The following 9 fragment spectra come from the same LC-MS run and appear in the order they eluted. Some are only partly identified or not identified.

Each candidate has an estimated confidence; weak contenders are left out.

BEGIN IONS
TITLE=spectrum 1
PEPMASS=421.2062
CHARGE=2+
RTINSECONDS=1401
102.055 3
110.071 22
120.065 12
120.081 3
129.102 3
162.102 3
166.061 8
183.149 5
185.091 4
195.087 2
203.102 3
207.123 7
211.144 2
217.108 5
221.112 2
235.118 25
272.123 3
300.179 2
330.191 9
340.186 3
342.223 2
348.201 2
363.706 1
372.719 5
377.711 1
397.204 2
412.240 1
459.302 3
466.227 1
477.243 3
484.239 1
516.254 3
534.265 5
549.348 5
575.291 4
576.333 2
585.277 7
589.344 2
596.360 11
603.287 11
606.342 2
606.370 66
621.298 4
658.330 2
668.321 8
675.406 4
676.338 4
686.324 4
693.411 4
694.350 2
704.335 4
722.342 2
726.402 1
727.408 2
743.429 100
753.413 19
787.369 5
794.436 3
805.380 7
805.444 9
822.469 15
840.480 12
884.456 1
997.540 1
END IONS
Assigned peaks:
m/z 120.065: y(1) +T
m/z 221.112: y(2) +T
m/z 235.118: b(2) +HP
m/z 348.201: b(3) +I
m/z 477.243: b(4) +E
m/z 534.265: b(5) +G
m/z 621.298: b(6) +S
m/z 722.342: b(7) +T
m/z 102.055: y(1)-H2O
m/z 203.102: y(2)-H2O
m/z 217.108: b(2)-H2O
m/z 330.191: b(3)-H2O
m/z 516.254: b(5)-H2O
m/z 603.287: b(6)-H2O
m/z 207.123: a(2)
m/z 694.350: a(7)
m/z 340.186: internal PIE
m/z 397.204: internal PIEG
m/z 484.239: internal PIEGS
m/z 110.071: imm H
What it could be:
  HPIEGSTT [0.98]
Formula: C35H56N10O14
Calculated mass: 840.3977 Da
Explained intensity: 26%
Order not shown by the fragments: H1-P2

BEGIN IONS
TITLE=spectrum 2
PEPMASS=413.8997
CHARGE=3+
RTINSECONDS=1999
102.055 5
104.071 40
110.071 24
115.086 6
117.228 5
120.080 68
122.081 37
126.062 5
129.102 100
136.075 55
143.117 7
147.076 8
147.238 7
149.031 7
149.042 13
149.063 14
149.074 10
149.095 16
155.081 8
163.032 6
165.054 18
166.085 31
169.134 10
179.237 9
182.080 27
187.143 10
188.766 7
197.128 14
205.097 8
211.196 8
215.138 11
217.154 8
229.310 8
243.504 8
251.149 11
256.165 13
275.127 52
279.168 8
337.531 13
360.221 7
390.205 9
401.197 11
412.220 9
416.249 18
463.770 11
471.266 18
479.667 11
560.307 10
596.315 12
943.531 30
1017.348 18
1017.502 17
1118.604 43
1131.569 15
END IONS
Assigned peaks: none
What it could be: no reliable match

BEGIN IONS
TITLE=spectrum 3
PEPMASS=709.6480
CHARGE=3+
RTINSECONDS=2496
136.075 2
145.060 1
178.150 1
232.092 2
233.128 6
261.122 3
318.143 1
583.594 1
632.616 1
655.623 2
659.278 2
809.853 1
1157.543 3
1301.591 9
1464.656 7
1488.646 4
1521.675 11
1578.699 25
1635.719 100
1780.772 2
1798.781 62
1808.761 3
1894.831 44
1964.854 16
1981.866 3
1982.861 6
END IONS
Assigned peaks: none
What it could be: none found

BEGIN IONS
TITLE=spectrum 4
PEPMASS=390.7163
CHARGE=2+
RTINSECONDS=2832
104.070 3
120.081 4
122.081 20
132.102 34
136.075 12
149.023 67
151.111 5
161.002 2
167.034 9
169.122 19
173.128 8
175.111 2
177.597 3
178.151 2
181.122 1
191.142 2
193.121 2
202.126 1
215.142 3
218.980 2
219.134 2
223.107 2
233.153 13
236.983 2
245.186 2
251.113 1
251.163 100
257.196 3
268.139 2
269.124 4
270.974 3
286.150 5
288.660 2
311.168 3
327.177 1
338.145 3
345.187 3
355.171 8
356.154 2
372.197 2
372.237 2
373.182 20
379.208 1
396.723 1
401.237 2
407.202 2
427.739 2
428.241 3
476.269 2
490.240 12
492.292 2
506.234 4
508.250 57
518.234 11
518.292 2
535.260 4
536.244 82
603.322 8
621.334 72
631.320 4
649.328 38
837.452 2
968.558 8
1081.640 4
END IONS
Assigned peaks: none
What it could be: not identified

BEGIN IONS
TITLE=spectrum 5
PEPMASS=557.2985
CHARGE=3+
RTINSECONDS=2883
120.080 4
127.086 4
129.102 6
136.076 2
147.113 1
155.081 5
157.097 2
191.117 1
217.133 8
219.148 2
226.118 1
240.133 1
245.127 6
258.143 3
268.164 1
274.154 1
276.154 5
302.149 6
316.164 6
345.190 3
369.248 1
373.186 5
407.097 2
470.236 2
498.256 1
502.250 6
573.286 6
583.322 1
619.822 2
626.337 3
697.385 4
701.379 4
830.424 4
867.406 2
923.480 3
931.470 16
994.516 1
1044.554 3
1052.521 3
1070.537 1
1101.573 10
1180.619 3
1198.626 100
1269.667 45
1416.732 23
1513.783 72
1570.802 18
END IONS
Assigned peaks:
m/z 147.113: y(1) +K
m/z 276.154: y(2) +E
m/z 502.250: y(4) +PE
m/z 573.286: y(5) +A
m/z 701.379: y(6) +K
m/z 830.424: y(7) +E
m/z 931.470: y(8) +T
m/z 1044.554: y(9) +I
m/z 1101.573: y(10) +G
m/z 1198.626: y(11) +P
m/z 1269.667: y(12) +A
m/z 1416.732: y(13) +F
m/z 1513.783: y(14) +P
m/z 1570.802: y(15) +G
m/z 157.097: b(2) +VG
m/z 258.143: y(2)-H2O
m/z 1180.619: y(11)-H2O
m/z 129.102: a(2)
m/z 127.086: internal GP-CO
m/z 155.081: internal GP
m/z 217.133: internal PF-CO
m/z 226.118: internal APG
m/z 245.127: internal PF
m/z 268.164: internal PGI
m/z 302.149: internal GPF
m/z 316.164: internal PFA
m/z 373.186: internal GPFA
m/z 470.236: internal PFAPG
m/z 498.256: internal PGITE
m/z 583.322: internal PFAPGI
m/z 120.080: imm F
What it could be:
  VGPFAPGITEKAPEEK [0.99]
Formula: C76H120N18O24
Calculated mass: 1668.8723 Da
Explained intensity: 92%
Order not shown by the fragments: P13-E14

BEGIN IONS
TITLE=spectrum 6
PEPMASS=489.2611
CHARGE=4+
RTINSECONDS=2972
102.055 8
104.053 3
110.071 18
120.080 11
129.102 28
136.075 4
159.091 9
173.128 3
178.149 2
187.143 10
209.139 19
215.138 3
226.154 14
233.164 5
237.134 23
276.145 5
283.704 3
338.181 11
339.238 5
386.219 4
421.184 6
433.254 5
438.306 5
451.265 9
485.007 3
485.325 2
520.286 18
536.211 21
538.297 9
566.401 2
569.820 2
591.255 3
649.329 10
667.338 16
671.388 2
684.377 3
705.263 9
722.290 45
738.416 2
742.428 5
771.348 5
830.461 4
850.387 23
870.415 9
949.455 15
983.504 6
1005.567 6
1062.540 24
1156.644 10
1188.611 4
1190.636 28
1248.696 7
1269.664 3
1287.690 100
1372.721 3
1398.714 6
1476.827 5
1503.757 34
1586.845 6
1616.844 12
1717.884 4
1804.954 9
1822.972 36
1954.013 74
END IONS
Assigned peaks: none
What it could be: not identified

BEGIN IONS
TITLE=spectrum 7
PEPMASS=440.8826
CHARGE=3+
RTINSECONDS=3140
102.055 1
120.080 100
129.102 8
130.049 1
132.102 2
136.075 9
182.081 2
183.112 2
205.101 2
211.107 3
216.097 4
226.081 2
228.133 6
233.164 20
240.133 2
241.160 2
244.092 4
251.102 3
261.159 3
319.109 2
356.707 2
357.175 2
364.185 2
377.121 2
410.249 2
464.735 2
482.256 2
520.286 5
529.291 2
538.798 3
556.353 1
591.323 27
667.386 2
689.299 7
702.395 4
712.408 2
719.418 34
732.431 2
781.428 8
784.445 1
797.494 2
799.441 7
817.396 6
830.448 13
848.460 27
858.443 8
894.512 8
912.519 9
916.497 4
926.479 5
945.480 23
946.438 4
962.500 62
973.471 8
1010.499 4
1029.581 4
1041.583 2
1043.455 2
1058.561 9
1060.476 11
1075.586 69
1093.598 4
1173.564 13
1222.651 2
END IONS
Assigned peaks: none
What it could be: unknown

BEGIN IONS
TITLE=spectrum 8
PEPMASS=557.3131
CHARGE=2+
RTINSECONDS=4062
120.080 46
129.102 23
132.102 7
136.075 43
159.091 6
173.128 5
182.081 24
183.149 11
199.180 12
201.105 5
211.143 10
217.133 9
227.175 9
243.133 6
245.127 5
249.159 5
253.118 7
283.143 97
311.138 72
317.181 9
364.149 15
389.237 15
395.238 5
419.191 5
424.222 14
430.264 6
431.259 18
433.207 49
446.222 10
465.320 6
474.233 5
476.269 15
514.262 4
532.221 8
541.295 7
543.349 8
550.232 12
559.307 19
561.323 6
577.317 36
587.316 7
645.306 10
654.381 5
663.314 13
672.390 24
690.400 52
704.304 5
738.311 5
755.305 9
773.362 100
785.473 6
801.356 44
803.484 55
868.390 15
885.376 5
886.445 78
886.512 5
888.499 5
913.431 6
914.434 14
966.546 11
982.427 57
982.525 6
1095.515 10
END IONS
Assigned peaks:
m/z 132.102: y(1) +L
m/z 389.237: y(3) +KE
m/z 476.269: y(4) +S
m/z 577.317: y(5) +T
m/z 690.400: y(6) +L
m/z 803.484: y(7) +I
m/z 966.546: y(8) +Y
m/z 311.138: b(2) +FY
m/z 424.222: b(3) +I
m/z 982.525: b(8)
m/z 243.133: y(2)-H2O
m/z 559.307: y(5)-H2O
m/z 672.390: y(6)-H2O
m/z 785.473: y(7)-H2O
m/z 283.143: a(2)
m/z 199.180: internal IL-CO
m/z 227.175: internal IL
m/z 317.181: internal TSK
m/z 430.264: internal LTSK
m/z 446.222: internal TSKE
m/z 120.080: imm F
m/z 136.075: imm Y
What it could be:
  FYILTSKEL [0.99]
Formula: C54H84N10O15
Calculated mass: 1112.6118 Da
Explained intensity: 47%
Order not shown by the fragments: K7-E8

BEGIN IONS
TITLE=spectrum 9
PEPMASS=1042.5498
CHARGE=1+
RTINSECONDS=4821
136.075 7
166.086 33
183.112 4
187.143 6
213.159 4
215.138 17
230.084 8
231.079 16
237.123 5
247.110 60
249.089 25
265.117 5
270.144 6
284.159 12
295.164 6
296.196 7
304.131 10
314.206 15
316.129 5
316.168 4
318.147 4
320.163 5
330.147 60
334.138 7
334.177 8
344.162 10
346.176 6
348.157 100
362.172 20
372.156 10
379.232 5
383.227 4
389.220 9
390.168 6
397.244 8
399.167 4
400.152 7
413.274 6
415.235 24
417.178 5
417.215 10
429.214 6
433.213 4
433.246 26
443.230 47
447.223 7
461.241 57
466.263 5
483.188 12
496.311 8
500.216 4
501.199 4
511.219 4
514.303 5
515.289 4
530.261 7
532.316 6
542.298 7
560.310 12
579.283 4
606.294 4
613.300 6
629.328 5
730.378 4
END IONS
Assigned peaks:
m/z 295.164: y(2) +YL
m/z 247.110: b(2) +VM[Oxidation]
m/z 348.157: b(3) +T
m/z 461.241: b(4) +L
m/z 560.310: b(5) +V
m/z 183.112: b(2)-CH4SO
m/z 284.159: b(3)-CH4SO
m/z 397.244: b(4)-CH4SO
m/z 443.230: b(4)-H2O
m/z 496.311: b(5)-CH4SO
m/z 542.298: b(5)-H2O
m/z 629.328: b(6)-H2O
m/z 730.378: b(7)-H2O
m/z 320.163: a(3)
m/z 433.246: a(4)
m/z 532.316: a(5)
m/z 296.196: internal TLV-H2O
m/z 314.206: internal TLV
m/z 344.162: internal M[Oxidation]TL-H2O
m/z 362.172: internal M[Oxidation]TL
m/z 136.075: imm Y
What it could be:
  VM[Oxidation]TLVSTYL [0.95]
Formula: C47H79N9O15S
Calculated mass: 1041.5416 Da
Explained intensity: 52%
Order not shown by the fragments: V1-M2, S6-T7, Y8-L9

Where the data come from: Sample conditions: organism: Homo sapiens infected with Mycobacterium bovis BCG; strain: THP-1; material: macrophage-like cells (PMA-differentiated); treatment: infection with BCG-GFP; extract: HLA class I-bound peptides (W6/32 immunoprecipitation); fraction: pooled odd HPLC fractions. Protease treatment was omitted before the peptides were measured. The instrument used was Orbitrap Fusion Lumos.